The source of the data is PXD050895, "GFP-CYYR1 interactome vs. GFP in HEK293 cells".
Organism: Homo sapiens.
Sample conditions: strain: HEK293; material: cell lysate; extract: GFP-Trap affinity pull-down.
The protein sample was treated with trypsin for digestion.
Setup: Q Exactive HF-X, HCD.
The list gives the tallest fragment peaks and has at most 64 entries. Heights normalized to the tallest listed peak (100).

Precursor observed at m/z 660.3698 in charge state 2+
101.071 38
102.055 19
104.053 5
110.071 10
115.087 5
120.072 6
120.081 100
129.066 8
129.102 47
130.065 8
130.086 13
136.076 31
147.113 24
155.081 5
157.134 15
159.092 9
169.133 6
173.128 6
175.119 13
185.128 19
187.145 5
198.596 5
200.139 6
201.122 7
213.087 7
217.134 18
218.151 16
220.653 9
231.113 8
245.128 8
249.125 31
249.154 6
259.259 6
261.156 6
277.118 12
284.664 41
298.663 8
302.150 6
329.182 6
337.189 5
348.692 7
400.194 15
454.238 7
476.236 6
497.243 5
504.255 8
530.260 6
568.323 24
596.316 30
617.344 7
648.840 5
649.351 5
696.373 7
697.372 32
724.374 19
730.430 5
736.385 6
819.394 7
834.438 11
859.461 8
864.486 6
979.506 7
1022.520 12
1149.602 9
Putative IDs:
- ALIYEIIGWNK 0.99
Mods: none
Calculated mass: 1318.7285 Da
Matched intensity: 26%
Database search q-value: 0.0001
Protein's organism: Homo sapiens
Explained peaks: {"y1+": 147.113, "y2+": 261.156, "y4+": 504.255, "y5+": 617.344, "y6+": 730.430, "y7+": 859.461, "y8+": 1022.520, "b2+": 185.128, "y1-H2O+": 129.102, "y1-NH3+": 130.086, "a2+": 157.134, "imm. E": 102.055, "imm. Y": 136.076, "imm. W": 159.092}